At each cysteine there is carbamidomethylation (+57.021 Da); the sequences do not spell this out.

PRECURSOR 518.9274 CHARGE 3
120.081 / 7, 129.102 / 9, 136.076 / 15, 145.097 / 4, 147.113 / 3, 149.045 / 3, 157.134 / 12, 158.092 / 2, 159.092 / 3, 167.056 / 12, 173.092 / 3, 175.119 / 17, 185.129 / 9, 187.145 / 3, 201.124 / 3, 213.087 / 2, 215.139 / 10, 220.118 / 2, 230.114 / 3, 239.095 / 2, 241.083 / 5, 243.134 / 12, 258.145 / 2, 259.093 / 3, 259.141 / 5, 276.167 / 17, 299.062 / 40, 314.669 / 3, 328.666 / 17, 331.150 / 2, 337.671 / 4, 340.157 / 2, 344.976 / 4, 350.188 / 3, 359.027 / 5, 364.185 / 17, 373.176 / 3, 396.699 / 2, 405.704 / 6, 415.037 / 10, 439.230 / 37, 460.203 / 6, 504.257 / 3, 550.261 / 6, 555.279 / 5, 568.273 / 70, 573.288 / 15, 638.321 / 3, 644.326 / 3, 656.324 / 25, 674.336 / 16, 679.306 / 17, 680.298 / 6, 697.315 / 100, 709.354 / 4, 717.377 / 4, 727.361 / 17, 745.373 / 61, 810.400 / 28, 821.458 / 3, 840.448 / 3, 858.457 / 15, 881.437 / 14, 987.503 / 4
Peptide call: KEDSLTALEEYTR
Probability: 0.99
Calculated mass: 1553.7573 Da
Error: +2.0 ppm
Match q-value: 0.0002
Neutral mass: 1553.760 Da
Residues the ladder does not order: K1-E2
Fragment ions: immonium Y 136.076, int TA-CO 145.097, int AL-CO 157.134, y1-NH3 158.092, int TA 173.092, y1 175.119, int AL 185.129, int LT-CO 187.145, int SL 201.124, int LT 215.139, y3²⁺ 220.118, int EE-H2O 241.083, int LE 243.134, b2 258.145, int EE 259.093, y2-NH3 259.141, y2 276.167, b6-H2O²⁺ 328.666, b6²⁺ 337.671, y5-H2O²⁺ 340.157, b7-H2O²⁺ 364.185, b3 373.176, y6-H2O²⁺ 396.699, y6²⁺ 405.704, y3 439.230, b4 460.203, y4-H2O 550.261, b5-H2O 555.279, y4 568.273, b5 573.288, b6-H2O 656.324, b6 674.336, y5-H2O 679.306, y5 697.315, a7 717.377, b7-H2O 727.361, b7 745.373, y6 810.400, b8-H2O 840.448, b8 858.457, y7 881.437, b9 987.503

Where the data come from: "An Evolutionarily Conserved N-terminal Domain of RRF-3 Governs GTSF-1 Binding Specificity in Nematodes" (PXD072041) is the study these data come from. Organisms in this study: Caenorhabditis briggsae and Pristionchus pacificus. Proteolysis was carried out with trypsin. The mass spectrometer used was Q Exactive Plus, with HCD as the fragmentation method.